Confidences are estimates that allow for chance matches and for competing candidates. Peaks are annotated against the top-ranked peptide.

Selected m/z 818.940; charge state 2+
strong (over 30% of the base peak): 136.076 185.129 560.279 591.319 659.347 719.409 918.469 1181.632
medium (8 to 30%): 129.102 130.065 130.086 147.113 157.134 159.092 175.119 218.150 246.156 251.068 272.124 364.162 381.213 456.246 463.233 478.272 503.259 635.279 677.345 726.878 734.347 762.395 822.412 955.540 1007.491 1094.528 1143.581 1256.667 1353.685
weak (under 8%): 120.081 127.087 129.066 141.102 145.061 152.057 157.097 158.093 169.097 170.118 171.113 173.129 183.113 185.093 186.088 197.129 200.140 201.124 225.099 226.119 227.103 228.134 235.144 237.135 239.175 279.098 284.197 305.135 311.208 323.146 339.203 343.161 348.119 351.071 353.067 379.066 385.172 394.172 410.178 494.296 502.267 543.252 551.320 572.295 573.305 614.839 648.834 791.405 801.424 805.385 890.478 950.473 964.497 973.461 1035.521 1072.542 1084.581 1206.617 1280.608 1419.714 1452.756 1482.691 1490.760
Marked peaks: y(1) +K at 147.113, y(2) +A at 218.150, y(3) +Y at 381.213, y(4) +I at 494.296, y(5) +G at 551.320, y(7) +PA at 719.409, y(9) +HV at 955.540, y(9)^2 at 478.272, y(10) +E at 1084.581, y(11) +P at 1181.632, y(11)^2 at 591.319, y(12)^2 +D at 648.834, y(13) +G at 1353.685, y(13)^2 at 677.345, y(14) +V at 1452.756, y(14)^2 at 726.878, y(15)^2 +A at 762.395, b(2) +LA at 185.129, b(3) +V at 284.197, b(5) +GD at 456.246, b(9) at 918.469, b(12) +PAG at 1143.581, b(12)^2 at 572.295, b(13) +I at 1256.667, b(15) +YA at 1490.760, y(1)-H2O at 129.102, y(1)-NH3 at 130.086, y(2)-H2O at 200.140, y(2)-NH3 at 201.124, a(2) at 157.134, a(9) at 890.478, AG internal at 129.066, PA-CO internal at 141.102, VG internal at 157.097, PA internal at 169.097, AV internal at 171.113, VP internal at 197.129, PAG internal at 226.119, PE internal at 227.103, AVG internal at 228.134, HV internal at 237.135, VGD internal at 272.124, PAGI internal at 339.203, AVGD internal at 343.161, PEH internal at 364.162, PEHV internal at 463.233, PAGIY internal at 502.267, PEHVP internal at 560.279, PAGIYA internal at 573.305, immonium Y at 136.076
Match: LAVGDPEHVPAGIYAK (prob. 99%)
Matched intensity: 69% | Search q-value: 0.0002 | Neutral mass: 1635.865 Da

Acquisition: Enzyme used for proteolysis: trypsin. Peptides were fragmented with HCD and the spectra were recorded on Q Exactive HF.